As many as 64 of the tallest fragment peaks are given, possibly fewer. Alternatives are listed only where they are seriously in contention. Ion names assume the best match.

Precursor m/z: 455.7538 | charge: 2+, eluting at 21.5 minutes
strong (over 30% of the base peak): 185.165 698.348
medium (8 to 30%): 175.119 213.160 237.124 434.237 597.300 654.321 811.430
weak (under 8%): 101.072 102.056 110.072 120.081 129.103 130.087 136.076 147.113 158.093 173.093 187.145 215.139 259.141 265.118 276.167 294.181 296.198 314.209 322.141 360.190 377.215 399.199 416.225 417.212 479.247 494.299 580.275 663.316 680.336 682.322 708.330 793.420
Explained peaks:
  175.119 y1
  276.167 y2
  377.215 y3
  434.237 y4
  597.300 y5
  698.348 y6
  811.430 y7
  213.160 b2
  314.209 b3
  158.093 y1-NH3
  259.141 y2-NH3
  360.190 y3-NH3
  416.225 y4-H2O
  417.212 y4-NH3
  580.275 y5-NH3
  680.336 y6-H2O
  793.420 y7-H2O
  296.198 b3-H2O
  185.165 a2
  187.145 internal-IT-CO
  215.139 internal-IT
  237.124 internal-TY-CO
  265.118 internal-TY
  322.141 internal-TYG
  136.076 imm Y
Assignment: VITYGTTR - 99%
PTMs: none
Chemical formula: C40H67N11O13
Theoretical neutral mass: 909.4920 Da
Explained intensity: 87%

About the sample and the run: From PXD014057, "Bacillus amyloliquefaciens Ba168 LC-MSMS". Sampled organism(s): Bacillus amyloliquefaciens. Sample conditions: strain: Ba168 (CGMCC 6462); material: culture supernatant proteins; medium: inorganic nitrogen medium (glucose, ammonium sulfate); time: 72 h; extract: ammonium sulfate precipitate, tryptic digest. Enzymatic digestion was performed using trypsin. The data come from Q Exactive.